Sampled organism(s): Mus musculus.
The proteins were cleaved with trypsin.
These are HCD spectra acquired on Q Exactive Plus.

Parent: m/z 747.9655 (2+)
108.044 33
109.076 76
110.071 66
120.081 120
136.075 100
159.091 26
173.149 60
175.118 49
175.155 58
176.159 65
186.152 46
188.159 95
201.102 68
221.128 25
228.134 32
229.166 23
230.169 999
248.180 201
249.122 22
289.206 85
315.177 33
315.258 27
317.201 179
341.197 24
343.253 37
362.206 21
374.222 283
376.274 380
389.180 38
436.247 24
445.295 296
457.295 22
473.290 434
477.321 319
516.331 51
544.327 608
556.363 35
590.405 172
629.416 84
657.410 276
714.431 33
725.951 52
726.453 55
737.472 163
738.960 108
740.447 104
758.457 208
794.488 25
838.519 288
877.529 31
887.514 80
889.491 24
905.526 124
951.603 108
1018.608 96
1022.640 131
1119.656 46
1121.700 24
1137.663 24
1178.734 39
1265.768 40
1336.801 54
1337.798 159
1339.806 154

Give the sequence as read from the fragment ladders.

The uncharged mass of the precursor at m/z 747.9655 (2+) is 1493.916 Da.

With water plus a proton (19.018) as the starting point, the y ladder from the C-terminus reads:
y1 376.274: +357.256 = K(+229.16)
y2 477.321: +101.047 = T
y3 590.405: +113.084 = L/I
y4 737.472: +147.067 = F
y5 838.519: +101.047 = T
y6 951.603: +113.084 = L/I
y7 1022.640: +71.037 = A
y8 1121.700: +99.060 = V
y9 1178.734: +57.034 = G
How far from the last y ion to MH+? 316.19 = S with the terminal +229.16

b-ion series, N-terminus onward, starting at 1.007 (a proton):
b1 317.201: +316.194 = S with the terminal +229.16
b2 374.222: +57.021 = G
b3 473.290: +99.068 = V
b4 544.327: +71.037 = A
b5 657.410: +113.083 = L/I
b6 758.457: +101.047 = T
b7 905.526: +147.069 = F
b8 1018.608: +113.082 = L/I
b9 1119.656: +101.048 = T
The last b ion falls 357.26 short of MH+ minus water, which corresponds to K(+229.16)

The matched peptide reads (+229.16)-SGVAITFLTK(+229.16) and has a calculated mass of 1493.922 Da. These steps cannot tell L from I.

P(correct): 0.99
What each peak is: y1 = 376.27; y2 = 477.32; y3 = 590.41; y4 = 737.47; y5 = 838.52; y6 = 951.60; y7 = 1022.64; y8 = 1121.70; y9 = 1178.73; b1 = 317.20; b2 = 374.22; b3 = 473.29; b4 = 544.33; b5 = 657.41; b6 = 758.46; b7 = 905.53; b8 = 1018.61; b9 = 1119.66; b6-H2O = 740.45; b7-H2O = 887.51; a1 = 289.21; a3 = 445.30; a4 = 516.33; a5 = 629.42; a7 = 877.53; precursor-H2O²⁺ = 738.96; internal TF-CO = 221.13; internal GVA = 228.13; internal TF = 249.12; internal ITF = 362.21; F immonium = 120.08; intact tag = 230.17